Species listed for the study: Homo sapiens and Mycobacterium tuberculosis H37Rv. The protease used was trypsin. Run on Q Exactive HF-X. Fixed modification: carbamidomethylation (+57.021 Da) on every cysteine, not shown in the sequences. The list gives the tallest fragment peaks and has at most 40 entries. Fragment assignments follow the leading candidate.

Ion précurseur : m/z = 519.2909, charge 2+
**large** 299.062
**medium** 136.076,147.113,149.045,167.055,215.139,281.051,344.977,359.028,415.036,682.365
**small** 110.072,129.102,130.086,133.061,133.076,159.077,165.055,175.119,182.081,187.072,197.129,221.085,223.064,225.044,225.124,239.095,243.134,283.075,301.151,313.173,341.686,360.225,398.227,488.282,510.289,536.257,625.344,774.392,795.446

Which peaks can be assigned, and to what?
110.072: imm H; 129.102: y(1)-18; 130.086: y(1)-17; 147.113: y(1); 215.139: a(2); 225.124: b(2)-18; 243.134: b(2); 313.173: y(5)^2+; 341.686: y(6)^2+; 360.225: y(3); 398.227: y(7)^2+; 488.282: y(4); 510.289: precursor-18^2+; 625.344: y(5); 682.365: y(6); 774.392: b(7)-18; 795.446: y(7)

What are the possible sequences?
ELLGHQNVK
How sure: 99%
Other contenders: none found

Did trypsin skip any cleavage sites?
Zero.

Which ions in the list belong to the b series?
b2.

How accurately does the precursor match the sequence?
The m/z calculates to 519.2905, so the error is +0.7 ppm.

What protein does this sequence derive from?
Putative thiosulfate sulfurtransferase (cysA1, P9WHF9, Mycobacterium tuberculosis), residues 248 to 256.